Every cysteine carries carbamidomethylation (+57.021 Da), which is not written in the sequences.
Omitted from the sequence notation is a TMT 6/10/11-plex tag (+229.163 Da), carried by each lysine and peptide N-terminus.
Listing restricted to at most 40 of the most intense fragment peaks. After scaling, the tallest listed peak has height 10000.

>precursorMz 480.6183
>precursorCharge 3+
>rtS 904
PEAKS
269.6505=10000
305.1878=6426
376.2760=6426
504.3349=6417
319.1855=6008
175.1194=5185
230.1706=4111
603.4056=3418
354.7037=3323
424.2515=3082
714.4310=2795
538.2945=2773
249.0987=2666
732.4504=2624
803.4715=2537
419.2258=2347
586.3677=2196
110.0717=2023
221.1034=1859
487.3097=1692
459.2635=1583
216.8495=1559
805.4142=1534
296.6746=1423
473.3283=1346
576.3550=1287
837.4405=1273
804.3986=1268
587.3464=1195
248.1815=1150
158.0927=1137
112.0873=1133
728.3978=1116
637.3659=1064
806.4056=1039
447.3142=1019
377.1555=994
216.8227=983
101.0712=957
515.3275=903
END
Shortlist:
- GHNVAEVQK: almost certain, 99%
Theoretical neutral mass: 1438.8298 Da
Mass error: +2.3 ppm
Share of listed intensity explained: 59%
Bonds covered: 7 of 8
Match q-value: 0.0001
From protein: Slit homolog 2 protein (Slit2, Q9WVC1)
Position in protein: 244-252
Precursor neutral mass: 1438.833 Da
Fragment assignments: 376.2760 [y1], 504.3349 [y2], 603.4056 [y3], 732.4504 [y4], 424.2515 [b2], 538.2945 [b3], 269.6505 [b3 2+], 637.3659 [b4], 319.1855 [b4 2+], 354.7037 [b5 2+], 837.4405 [b6], 419.2258 [b6 2+], 487.3097 [y2-NH3], 714.4310 [y4-H2O], 101.0712 [immonium Q], 110.0717 [immonium H], 230.1706 [cleaved tag]

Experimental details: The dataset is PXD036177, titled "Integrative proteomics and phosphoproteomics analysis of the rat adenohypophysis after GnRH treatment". Source organism: Rattus norvegicus. Experimental condition: material: adenohypophysis; multiplexed conditions: negative control and GnRH (gonadorelin) treated. Digestion was done with trypsin. Mass spectrometer Q Exactive HF, fragmentation HCD.